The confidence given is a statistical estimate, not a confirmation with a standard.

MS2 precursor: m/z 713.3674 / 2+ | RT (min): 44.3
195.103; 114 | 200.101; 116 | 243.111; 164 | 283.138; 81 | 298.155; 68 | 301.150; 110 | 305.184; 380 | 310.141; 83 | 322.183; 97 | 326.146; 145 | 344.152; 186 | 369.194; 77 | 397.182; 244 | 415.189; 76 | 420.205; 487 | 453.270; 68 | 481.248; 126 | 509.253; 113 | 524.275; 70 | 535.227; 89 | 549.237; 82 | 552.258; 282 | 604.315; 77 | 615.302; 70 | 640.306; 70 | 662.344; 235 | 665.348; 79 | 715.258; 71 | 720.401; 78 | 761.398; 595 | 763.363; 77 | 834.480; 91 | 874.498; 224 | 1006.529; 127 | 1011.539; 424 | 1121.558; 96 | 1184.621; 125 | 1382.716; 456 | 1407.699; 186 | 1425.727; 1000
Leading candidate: (carb)-AQTAHIVLEDGTK
Chance of being right: 80%
Assigned peaks:
243.111: b2
283.138: QTA-H2O internal
301.150: QTA internal
305.184: y3
326.146: b3-H2O
344.152: b3
397.182: b4-H2O
415.189: b4
420.205: y4
535.227: b5-NH3
552.258: b5
640.306: b12++
662.344: y6
665.348: b6
761.398: y7
874.498: y8
1006.529: b9
1011.539: y9
1121.558: b10
1425.727: precursor

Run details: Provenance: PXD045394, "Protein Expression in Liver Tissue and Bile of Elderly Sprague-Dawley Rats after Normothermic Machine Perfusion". Species of origin: Rattus norvegicus. Sample conditions: strain: Sprague-Dawley; material: liver tissue. Protease used: trypsin. Measured on impact II.